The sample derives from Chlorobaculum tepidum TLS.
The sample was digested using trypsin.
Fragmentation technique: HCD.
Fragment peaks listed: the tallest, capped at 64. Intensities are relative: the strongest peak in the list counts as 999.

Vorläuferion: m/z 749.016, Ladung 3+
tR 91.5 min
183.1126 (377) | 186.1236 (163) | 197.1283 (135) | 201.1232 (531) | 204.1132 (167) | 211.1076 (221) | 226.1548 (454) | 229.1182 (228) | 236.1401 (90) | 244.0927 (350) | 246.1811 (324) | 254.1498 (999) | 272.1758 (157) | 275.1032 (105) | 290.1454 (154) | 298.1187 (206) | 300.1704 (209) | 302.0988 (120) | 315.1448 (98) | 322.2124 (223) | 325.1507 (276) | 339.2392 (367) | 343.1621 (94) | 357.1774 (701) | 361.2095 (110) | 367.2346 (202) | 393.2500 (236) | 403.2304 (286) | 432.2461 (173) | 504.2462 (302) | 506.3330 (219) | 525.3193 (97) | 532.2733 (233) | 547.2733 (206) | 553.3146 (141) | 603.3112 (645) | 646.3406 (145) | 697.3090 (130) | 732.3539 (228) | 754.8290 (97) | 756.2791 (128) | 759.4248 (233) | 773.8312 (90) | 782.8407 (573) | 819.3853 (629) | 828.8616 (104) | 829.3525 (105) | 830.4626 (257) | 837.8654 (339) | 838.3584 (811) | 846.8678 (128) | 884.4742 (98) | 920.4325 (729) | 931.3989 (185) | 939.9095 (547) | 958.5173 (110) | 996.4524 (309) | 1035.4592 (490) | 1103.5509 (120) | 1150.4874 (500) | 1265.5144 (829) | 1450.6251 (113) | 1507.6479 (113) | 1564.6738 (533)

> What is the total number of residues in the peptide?
A total of 21 residues.

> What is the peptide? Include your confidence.
GPVLWQGGGKDDDTSEAEIDR 99%

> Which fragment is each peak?
mz,ion
186.12,internal GK
197.13,internal PV
201.12,internal ID-28
226.15,a3
229.12,internal ID
236.14,b3-18
254.15,b3
272.18,internal LW-28
290.15,y2
300.17,internal LW
315.14,internal WQ
339.24,a4
367.23,b4
403.23,y3
525.32,a5
532.27,y4
553.31,b5
603.31,y5
697.31,y12^2+
732.35,y6
773.83,y15-18^2+
782.84,y15^2+
819.39,y7
837.87,y16-18^2+
838.36,y16-17^2+
846.87,y16^2+
920.43,y8
931.40,y17-17^2+
939.91,y17^2+
996.45,y18^2+
1035.46,y9
1150.49,y10
1265.51,y11
1450.63,y13
1507.65,y14
1564.67,y15

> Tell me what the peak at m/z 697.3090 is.
You are looking at y12^2+ at m/z 697.3090, which corresponds to the last 12 residues (KDDDTSEAEIDR), charge 2+.

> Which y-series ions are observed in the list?
y2, y3, y4, y5, y6, y7, y8, y9, y10, y11, y12, y13, y14, y15, y16, y17 and y18.

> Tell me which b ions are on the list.
b3, b4 and b5.